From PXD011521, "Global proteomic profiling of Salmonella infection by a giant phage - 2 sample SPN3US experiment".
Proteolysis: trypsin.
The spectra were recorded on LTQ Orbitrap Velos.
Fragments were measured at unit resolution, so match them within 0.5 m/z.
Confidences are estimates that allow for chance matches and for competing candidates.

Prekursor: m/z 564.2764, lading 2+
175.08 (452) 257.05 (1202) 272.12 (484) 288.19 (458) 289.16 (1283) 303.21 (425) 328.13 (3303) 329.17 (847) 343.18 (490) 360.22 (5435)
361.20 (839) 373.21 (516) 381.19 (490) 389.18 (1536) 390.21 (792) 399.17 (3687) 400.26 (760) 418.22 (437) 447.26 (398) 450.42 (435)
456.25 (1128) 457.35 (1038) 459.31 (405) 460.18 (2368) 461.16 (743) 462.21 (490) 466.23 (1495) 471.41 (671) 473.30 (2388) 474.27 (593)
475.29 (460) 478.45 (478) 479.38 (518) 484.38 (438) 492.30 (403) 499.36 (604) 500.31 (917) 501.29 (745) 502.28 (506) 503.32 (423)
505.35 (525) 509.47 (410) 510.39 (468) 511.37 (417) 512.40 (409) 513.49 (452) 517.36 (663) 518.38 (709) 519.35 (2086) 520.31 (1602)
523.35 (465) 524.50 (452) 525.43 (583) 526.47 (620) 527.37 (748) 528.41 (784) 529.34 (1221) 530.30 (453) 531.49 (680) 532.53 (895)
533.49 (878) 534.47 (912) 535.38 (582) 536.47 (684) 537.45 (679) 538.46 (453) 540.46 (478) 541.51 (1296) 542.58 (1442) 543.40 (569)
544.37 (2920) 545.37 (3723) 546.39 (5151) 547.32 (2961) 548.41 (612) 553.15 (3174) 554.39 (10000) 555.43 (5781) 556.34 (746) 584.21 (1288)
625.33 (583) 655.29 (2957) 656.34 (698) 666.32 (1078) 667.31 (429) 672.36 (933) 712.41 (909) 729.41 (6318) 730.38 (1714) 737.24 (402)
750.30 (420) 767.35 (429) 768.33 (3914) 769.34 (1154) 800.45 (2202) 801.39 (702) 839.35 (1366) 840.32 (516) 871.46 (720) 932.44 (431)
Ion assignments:
| m/z | ion |
|---|---|
| 175.08 | y1 +R |
| 289.16 | y2 +N |
| 360.22 | y3 +A |
| 473.30 | y4 +I |
| 544.37 | y5 +A |
| 672.36 | y6 +Q |
| 729.41 | y7 +G |
| 800.45 | y8 +A |
| 871.46 | y9 +A |
| 257.05 | b2 +(+26)-DD |
| 328.13 | b3 +A |
| 399.17 | b4 +A |
| 584.21 | b6 +GQ |
| 655.29 | b7 +A |
| 768.33 | b8 +I |
| 839.35 | b9 +A |
| 272.12 | y2-17 |
| 343.18 | y3-17 |
| 712.41 | y7-17 |
| 381.19 | b4-18 |
| 750.30 | b8-18 |
| 456.25 | b5 or y4-17 |
| 361.20 | y3 iso1 |
| 400.26 | b4 iso1 |
| 474.27 | y4 iso1 |
| 656.34 | b7 iso1 |
| 730.38 | y7 iso1 |
| 769.34 | b8 iso1 |
| 801.39 | y8 iso1 |
| 840.32 | b9 iso1 |
Call: (+26)-DDAAGQAIANR [0.90]
PTMs: an acetaldehyde adduct on the N-terminus; Monoisotopic mass: 1126.5367 Da; Mass error: +1.4 ppm; Share of listed intensity explained: 40%; Stretches of unproven order: D1-D2